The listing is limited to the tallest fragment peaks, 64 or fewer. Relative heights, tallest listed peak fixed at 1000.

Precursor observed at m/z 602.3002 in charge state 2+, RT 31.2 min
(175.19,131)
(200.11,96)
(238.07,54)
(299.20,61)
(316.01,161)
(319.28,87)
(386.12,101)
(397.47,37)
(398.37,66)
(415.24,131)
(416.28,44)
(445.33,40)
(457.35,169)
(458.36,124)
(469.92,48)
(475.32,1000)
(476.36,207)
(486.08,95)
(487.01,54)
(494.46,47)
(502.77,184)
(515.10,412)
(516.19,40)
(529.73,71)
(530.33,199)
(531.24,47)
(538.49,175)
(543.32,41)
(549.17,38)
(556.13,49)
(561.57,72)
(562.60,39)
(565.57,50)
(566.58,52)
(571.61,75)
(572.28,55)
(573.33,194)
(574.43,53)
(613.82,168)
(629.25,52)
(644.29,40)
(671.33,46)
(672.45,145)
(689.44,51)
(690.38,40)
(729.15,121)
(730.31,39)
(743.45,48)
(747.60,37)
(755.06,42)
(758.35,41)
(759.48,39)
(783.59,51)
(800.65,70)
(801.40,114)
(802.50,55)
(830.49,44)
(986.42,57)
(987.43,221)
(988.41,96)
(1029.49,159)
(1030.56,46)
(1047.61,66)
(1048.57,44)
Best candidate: (cam)-AAWEVDSGRR
ID confidence: 0.75
Interpreted peaks: y1 at 175.19; y4 at 475.32; y6 at 689.44; y8^2+ at 502.77; y9^2+ at 538.49; b2 at 200.11; b3 at 386.12; b4 at 515.10; b6 at 729.15; b9 at 1029.49; y4-H2O at 457.35; y5-H2O at 572.28; y5-NH3 at 573.33; y6-H2O at 671.33; y6-NH3 at 672.45; y7-NH3 at 801.40; y8-H2O at 986.42; y8-NH3 at 987.43; y4 iso1 at 476.36; b4 iso1 at 516.19; y5-NH3 iso1 at 574.43; b6 iso1 at 730.31; y7-NH3 iso1 at 802.50; y8-NH3 iso1 at 988.41; b9 iso1 at 1030.56

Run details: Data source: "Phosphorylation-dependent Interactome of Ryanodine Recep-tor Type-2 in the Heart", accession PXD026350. Derived from Mus musculus. Cleavage enzyme: trypsin. Precursors were fragmented using CID; instrument: LTQ Orbitrap Discovery. Low-resolution MS/MS; allow 0.5 m/z on fragment masses.